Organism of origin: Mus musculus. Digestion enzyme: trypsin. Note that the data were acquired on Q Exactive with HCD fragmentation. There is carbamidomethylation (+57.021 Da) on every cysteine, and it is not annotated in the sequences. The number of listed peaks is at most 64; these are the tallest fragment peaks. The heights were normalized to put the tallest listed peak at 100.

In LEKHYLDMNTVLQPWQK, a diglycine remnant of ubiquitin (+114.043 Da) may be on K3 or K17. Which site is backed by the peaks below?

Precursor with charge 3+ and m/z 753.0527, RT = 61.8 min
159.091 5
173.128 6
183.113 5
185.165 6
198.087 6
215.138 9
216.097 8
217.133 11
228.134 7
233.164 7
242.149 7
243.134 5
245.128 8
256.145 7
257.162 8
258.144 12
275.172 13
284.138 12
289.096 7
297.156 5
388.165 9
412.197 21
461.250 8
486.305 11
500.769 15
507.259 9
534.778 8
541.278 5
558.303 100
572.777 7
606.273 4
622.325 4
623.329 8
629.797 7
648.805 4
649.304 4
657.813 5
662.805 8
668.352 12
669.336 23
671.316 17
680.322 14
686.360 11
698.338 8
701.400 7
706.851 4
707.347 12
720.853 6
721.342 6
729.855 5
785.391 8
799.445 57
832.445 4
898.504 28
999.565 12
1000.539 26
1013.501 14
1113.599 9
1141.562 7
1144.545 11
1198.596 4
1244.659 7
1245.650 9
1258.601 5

Localization to K3 is in line with y4 at 558.303, y6 at 799.445 and y7 at 898.504; localization to K17 is not. The modification sits at K3, so the peptide is LEK[GG]HYLDMNTVLQPWQK.

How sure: 99%
Peak annotations: 159.091 imm W | 198.087 NT-18 internal | 215.138 a2 | 216.097 NT internal | 242.149 LQ internal | 243.134 b2 | 256.145 PW-28 internal | 257.162 y2-18 | 258.144 y2-17 | 275.172 y2 | 284.138 PW internal | 412.197 QPW internal | 461.250 y3 | 507.259 b7^2 | 541.278 y4-17 | 558.303 y4 | 572.777 b8^2 | 622.325 b4 | 629.797 b9^2 | 669.336 y5-17 | 671.316 b10-18^2 | 680.322 b10^2 | 686.360 y5 | 720.853 b11-18^2 | 721.342 b11-17^2 | 729.855 b11^2 | 785.391 b5 | 799.445 y6 | 898.504 y7 | 999.565 y8 | 1013.501 b7 | 1113.599 y9 | 1144.545 b8 | 1244.659 y10 | 1258.601 b9